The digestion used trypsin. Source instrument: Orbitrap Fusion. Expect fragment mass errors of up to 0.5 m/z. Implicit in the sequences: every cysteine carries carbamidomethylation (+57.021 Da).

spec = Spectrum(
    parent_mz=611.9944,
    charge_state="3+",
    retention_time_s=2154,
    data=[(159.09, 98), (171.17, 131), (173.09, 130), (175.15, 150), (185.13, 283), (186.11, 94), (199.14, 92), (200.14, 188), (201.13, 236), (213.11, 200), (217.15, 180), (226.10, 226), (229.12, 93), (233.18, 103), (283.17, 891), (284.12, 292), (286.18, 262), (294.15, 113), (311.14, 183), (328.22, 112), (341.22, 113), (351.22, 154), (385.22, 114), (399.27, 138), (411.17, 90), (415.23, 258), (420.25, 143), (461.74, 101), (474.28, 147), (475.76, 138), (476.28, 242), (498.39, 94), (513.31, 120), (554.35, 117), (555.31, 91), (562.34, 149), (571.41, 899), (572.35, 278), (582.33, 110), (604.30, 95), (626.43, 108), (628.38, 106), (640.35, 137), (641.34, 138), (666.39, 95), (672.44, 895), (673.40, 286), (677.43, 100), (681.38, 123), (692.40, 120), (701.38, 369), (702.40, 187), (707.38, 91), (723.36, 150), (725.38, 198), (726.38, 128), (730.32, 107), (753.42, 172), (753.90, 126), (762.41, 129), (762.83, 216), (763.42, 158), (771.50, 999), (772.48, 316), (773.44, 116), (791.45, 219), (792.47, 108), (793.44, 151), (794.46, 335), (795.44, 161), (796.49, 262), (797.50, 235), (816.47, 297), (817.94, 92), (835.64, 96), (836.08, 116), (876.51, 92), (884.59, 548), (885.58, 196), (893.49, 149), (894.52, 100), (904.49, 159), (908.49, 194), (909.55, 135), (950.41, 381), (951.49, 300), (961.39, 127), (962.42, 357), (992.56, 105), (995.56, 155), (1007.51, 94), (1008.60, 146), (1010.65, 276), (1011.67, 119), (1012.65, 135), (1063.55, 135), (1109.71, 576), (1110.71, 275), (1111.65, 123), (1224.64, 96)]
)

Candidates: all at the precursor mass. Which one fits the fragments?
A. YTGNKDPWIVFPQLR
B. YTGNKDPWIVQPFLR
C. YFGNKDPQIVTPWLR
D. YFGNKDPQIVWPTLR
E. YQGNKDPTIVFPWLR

The answer is C. For the b and y ions, the match counts are 5 for A, 4 for B, 19 for C, 17 for D and 9 for E.

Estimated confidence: near certain, 99%
Fragment ions:
| m/z | ion |
|---|---|
| 159.09 | immonium W |
| 175.15 | y1 |
| 283.17 | a2 |
| 311.14 | b2 |
| 474.28 | y3 |
| 475.76 | b8^2+ |
| 554.35 | y4-NH3 |
| 571.41 | y4 |
| 572.35 | y4 13C |
| 672.44 | y5 |
| 673.40 | y5 13C |
| 707.38 | b6-H2O |
| 725.38 | b6 |
| 762.41 | y13^2+ |
| 771.50 | y6 |
| 772.48 | y6 13C |
| 836.08 | y14^2+ |
| 884.59 | y7 |
| 885.58 | y7 13C |
| 950.41 | b8 |
| 1012.65 | y8 |
| 1063.55 | b9 |
| 1109.71 | y9 |
| 1110.71 | y9 13C |
| 1224.64 | y10 |